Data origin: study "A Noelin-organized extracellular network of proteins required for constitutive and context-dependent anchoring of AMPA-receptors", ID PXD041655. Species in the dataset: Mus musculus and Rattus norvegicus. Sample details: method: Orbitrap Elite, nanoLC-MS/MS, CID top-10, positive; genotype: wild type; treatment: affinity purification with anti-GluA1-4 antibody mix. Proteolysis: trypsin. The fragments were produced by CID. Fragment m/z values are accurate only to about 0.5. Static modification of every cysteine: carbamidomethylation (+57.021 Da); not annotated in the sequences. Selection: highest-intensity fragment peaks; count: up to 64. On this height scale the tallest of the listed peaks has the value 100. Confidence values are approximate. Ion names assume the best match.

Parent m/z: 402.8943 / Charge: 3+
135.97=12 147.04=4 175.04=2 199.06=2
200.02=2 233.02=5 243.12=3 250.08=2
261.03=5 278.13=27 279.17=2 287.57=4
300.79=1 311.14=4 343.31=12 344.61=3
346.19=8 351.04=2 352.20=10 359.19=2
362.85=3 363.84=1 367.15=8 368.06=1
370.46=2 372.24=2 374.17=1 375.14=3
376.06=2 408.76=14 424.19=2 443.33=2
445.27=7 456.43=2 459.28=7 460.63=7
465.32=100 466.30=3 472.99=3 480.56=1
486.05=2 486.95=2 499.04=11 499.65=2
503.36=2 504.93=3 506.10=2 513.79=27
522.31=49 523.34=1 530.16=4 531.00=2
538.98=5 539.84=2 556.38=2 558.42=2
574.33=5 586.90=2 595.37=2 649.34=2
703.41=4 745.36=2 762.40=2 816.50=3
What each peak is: y1 147.04, y3 346.19, y4 445.27, y5 574.33, y5 2+ 287.57, y6 703.41, y6 2+ 352.20, y7 816.50, y7 2+ 408.76, y8 2+ 465.32, y9 2+ 522.31, b2 278.13, y6-H2O 2+ 343.31, b2-NH3 261.03, y9-NH3 2+ or y9-H2O 2+ 513.79, Y immonium 135.97
Possible sequences:
  YNILEEVAKK (prob. 99%)
Formula: C55H91N13O17
Calculated monoisotopic mass: 1205.6656 Da
Mass error: -3.7 ppm
Intensity explained: 69%
Bond coverage: 8 of 9
Precursor neutral mass: 1205.661 Da
Order taken from the database: A8-K9